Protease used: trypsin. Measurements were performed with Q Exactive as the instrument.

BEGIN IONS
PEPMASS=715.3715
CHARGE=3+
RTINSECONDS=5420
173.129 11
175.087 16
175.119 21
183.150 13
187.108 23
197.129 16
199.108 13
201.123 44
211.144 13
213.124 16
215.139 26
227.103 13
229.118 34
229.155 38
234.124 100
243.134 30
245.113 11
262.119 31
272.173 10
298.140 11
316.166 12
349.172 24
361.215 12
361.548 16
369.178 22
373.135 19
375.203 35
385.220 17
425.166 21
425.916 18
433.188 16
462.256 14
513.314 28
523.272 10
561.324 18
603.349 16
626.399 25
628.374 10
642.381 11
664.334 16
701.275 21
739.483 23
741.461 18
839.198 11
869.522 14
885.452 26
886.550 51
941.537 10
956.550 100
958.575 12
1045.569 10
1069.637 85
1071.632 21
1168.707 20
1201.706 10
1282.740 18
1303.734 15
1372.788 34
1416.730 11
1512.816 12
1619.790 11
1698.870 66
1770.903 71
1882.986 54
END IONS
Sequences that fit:
  NFLAGEDDNVISQIERPVK, probability 0.99
PTMs: none; Molecular formula: C93H150N26O32; Theoretical neutral mass: 2143.0909 Da; Error: +0.8 ppm; Bonds covered: 11 of 18; Neutral mass: 2143.093 Da; Order taken from the database: N1-F2, G5-E6, E15-K19
Labelled peaks:
229.155 → y2-NH3
234.124 → a2
262.119 → b2
373.135 → AGED internal
375.203 → b3
628.374 → y5
741.461 → y6
869.522 → y7
885.452 → y16 2+
956.550 → y8
1069.637 → y9
1168.707 → y10
1282.740 → y11
1512.816 → y13
1698.870 → y15
1882.986 → y17